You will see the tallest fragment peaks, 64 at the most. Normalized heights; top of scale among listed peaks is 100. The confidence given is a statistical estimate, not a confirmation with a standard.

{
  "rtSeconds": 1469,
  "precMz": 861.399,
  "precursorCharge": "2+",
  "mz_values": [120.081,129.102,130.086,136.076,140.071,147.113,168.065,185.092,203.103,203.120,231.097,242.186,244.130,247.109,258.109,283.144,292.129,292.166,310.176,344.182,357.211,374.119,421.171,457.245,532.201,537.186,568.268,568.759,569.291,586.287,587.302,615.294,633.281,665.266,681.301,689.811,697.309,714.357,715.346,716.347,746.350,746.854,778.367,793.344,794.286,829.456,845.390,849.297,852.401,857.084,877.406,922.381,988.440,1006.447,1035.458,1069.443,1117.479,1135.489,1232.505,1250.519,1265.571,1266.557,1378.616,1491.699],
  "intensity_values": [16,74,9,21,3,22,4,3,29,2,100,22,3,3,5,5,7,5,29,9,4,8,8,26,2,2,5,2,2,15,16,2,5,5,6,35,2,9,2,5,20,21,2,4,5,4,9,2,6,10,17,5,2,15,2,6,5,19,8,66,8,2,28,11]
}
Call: TEIKDEEYQEFYK
Chance of being right: 99%
Modifications: none; Molecular formula: C78H112N16O28; Monoisotopic mass: 1720.7832 Da; Share of listed intensity explained: 88%; Order not shown by the fragments: T1-E2, Y8-Q9
Explained peaks:
F immonium: 120.081
y1-H2O+: 129.102
y1-NH3+: 130.086
Y immonium: 136.076
y1+: 147.113
a2+: 203.103
b2+: 231.097
internal-IK: 242.186
internal-KD: 244.130
internal-QE: 258.109
internal-YQ: 292.129
y2-H2O+: 292.166
y2+: 310.176
b3+: 344.182
internal-IKD: 357.211
internal-DEE: 374.119
internal-EYQ: 421.171
y3+: 457.245
internal-DEEY: 537.186
b9++: 568.759
b5-H2O+: 569.291
y4+: 586.287
b5+: 587.302
b10++: 633.281
y10-NH3++: 681.301
y10++: 689.811
b6+: 716.347
y11++: 746.350
y11++ 13C: 746.854
b7+: 845.390
p-H2O++: 852.401
y6+: 877.406
y7-H2O+: 988.440
y7+: 1006.447
y8-H2O+: 1117.479
y8+: 1135.489
y9-H2O+: 1232.505
y9+: 1250.519
y10+: 1378.616
y11+: 1491.699

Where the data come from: Proteins were digested with trypsin. Measurements were performed with Q Exactive as the instrument.